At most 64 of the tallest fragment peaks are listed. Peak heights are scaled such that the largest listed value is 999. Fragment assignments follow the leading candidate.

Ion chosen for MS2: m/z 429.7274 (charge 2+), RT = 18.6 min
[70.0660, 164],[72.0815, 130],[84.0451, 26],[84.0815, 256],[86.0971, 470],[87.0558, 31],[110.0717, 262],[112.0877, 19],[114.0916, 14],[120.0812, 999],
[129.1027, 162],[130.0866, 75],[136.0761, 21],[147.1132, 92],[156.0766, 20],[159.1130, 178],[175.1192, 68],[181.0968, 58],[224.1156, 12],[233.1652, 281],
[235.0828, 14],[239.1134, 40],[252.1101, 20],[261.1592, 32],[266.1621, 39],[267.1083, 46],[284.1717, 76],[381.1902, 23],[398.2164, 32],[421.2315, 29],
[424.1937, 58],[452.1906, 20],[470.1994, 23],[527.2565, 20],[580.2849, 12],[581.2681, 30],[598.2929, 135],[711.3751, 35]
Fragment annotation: 147.1132 y1 | 284.1717 y2 | 398.2164 y3 | 527.2565 y4 | 598.2929 y5 | 711.3751 y6 | 261.1592 b2 | 129.1027 y1-H2O | 130.0866 y1-NH3 | 266.1621 y2-H2O | 381.1902 y3-NH3 | 580.2849 y5-H2O | 581.2681 y5-NH3 | 233.1652 a2 | 224.1156 internal NH-CO | 252.1101 internal NH | 452.1906 internal AENH | 84.0451 immonium E-H2O | 84.0815 immonium K-NH3 | 86.0971 immonium L/I | 87.0558 immonium N | 110.0717 immonium H | 120.0812 immonium F
Plausible peptides:
1) FLAENHK | very strong, 99%
PTMs: none; Formula: C39H59N11O11; Precursor mass error: +0.8 ppm; Backbone bonds with an ion: 6 of 6; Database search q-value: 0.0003; Residues whose order the peaks leave open: none

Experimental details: Species: Arabidopsis thaliana. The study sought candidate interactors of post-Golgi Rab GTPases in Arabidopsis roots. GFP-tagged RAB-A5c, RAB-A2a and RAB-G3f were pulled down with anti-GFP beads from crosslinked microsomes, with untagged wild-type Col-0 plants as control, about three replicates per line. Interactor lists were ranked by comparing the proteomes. Experimental condition: strain: Col-0; material: roots; treatment: naphthyl acetic acid; dose: 5 µM; time: 3 days after treatment (17 days growth); medium: 0.3x Murashige and Skoog, 1% sucrose, liquid; extract: anti-GFP co-immunoprecipitation of crosslinked microsomes. The proteins had been digested by trypsin. These spectra were measured on Q Exactive.